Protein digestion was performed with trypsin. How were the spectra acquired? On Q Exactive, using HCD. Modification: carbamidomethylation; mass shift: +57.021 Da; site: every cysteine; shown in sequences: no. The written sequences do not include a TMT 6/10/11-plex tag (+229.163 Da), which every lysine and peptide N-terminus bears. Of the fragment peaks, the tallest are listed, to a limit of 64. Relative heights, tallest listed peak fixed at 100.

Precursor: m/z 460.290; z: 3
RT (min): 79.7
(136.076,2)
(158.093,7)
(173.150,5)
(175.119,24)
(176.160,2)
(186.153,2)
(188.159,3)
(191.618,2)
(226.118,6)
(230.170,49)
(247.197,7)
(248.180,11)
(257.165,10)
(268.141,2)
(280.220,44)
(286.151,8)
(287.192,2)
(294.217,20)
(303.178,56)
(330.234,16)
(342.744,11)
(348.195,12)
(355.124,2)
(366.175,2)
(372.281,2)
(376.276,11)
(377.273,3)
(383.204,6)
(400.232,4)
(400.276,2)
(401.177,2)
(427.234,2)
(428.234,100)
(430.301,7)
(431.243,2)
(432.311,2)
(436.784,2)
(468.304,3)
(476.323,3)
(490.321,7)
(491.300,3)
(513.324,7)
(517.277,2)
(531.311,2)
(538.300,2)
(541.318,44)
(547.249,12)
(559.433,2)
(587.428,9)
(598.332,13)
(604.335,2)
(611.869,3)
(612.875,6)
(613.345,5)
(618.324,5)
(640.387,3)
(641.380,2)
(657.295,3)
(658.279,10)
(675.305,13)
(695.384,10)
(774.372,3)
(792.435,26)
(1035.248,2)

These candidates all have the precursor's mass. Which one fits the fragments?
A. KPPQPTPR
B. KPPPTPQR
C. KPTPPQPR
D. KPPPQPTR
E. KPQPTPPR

(B)

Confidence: 99%
Peak assignments: 158.093 y_1-NH3, 175.119 y_1, 230.170 cleaved tag, 286.151 y_2-NH3, 294.217 b_1++, 303.178 y_2, 342.744 b_2++, 348.195 y_6++, 383.204 y_3-NH3, 400.232 y_3, 490.321 b_5++, 559.433 a_1, 587.428 b_1, 598.332 y_5, 618.324 int(PPPTPQ), 695.384 y_6, 792.435 y_7